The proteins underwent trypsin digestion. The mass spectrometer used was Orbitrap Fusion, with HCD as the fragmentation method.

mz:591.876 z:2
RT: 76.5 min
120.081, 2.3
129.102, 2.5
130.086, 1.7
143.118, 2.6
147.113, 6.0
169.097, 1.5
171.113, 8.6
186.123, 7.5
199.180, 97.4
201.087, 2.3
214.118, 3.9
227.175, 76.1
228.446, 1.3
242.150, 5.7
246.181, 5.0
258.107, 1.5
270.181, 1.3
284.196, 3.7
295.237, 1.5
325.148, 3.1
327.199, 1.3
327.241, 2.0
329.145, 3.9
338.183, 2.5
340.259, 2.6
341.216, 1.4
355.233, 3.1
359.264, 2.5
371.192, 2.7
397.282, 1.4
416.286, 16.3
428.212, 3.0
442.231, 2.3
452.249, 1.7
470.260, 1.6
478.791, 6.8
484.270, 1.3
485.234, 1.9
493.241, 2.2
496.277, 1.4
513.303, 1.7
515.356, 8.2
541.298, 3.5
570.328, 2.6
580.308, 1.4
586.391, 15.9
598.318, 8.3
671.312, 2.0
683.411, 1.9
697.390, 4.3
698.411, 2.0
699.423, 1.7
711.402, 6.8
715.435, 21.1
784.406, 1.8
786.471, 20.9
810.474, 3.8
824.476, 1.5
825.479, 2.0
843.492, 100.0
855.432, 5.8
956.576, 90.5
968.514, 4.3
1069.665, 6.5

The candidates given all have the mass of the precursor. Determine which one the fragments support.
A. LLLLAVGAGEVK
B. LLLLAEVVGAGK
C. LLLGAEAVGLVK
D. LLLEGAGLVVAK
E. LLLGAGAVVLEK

C, peptide LLLGAEAVGLVK.

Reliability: 0.99
Peaks accounted for:
ion	m/z
y1-H2O	129.10
y1-NH3	130.09
int(LG-CO)	143.12
y1	147.11
int(LG)	171.11
a2	199.18
int(AE)	201.09
b2	227.18
int(LGA)	242.15
y2	246.18
int(GAE)	258.11
int(VGL)	270.18
int(LLG)	284.20
int(GAEA)	329.15
b3	340.26
int(AVGL)	341.22
int(LLGA)	355.23
y3	359.26
int(LGAE)	371.19
b4	397.28
y4	416.29
y10++	478.79
y5	515.36
y6	586.39
y7-NH3	698.41
y7	715.44
y8	786.47
y9-H2O	825.48
y9	843.49
y10	956.58
y11	1069.67